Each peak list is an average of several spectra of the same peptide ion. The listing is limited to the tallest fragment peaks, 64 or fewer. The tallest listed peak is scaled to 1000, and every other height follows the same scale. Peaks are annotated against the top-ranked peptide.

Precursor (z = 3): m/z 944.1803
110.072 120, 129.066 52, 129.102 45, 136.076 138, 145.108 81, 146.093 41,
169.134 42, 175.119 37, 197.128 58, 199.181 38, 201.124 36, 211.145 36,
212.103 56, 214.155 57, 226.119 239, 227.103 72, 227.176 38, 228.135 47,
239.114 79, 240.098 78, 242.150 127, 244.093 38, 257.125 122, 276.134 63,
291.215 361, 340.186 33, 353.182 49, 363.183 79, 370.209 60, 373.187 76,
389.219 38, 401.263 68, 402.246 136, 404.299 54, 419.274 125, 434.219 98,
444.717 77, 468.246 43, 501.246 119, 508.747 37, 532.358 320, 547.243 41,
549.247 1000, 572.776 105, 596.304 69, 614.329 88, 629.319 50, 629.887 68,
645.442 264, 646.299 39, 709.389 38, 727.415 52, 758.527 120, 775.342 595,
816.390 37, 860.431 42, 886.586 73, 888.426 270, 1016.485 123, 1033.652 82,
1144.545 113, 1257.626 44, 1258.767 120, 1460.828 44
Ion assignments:
291.215: y(1) +K[iTRAQ4plex]
419.274: y(2) +Q
532.358: y(3) +L
645.442: y(4) +I
758.527: y(5) +I
886.586: y(6) +Q
1033.652: y(7) +F
1258.767: y(9) +PQ
629.887: y(9)^2
1460.828: y(11) +SD
363.183: b(2) +[iTRAQ4plex]-SM
434.219: b(3) +A
549.247: b(4) +D
646.299: b(5) +P
775.342: b(6) +E
888.426: b(7) +I
1016.485: b(8) +Q
1144.545: b(9) +Q
1257.626: b(10) +I
401.263: y(2)-H2O
402.246: y(2)-NH3
860.431: a(7)
199.181: int II-CO
201.124: int IS
214.155: int IQ-CO
226.119: int PQ
227.103: int PE
227.176: int II
242.150: int IQ
257.125: int QQ
276.134: int QF
340.186: int PEI
370.209: int IQQ
373.187: int PQF
389.219: int FQI
468.246: int PEIQ
501.246: int PQFQ
596.304: int PEIQQ
614.329: int PQFQI
709.389: int PEIQQI
727.415: int PQFQII
145.108: intact tag
What it could be:
1. [iTRAQ4plex]-SMADPEIQQIISDPQFQIILQK[iTRAQ4plex] (near certain, 99%)
Intensity explained: 81% | Bond coverage: 18 of 21 | Taxon: Plasmodium falciparum

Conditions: Organism of origin: Plasmodium falciparum. Fragmentation was carried out by HCD.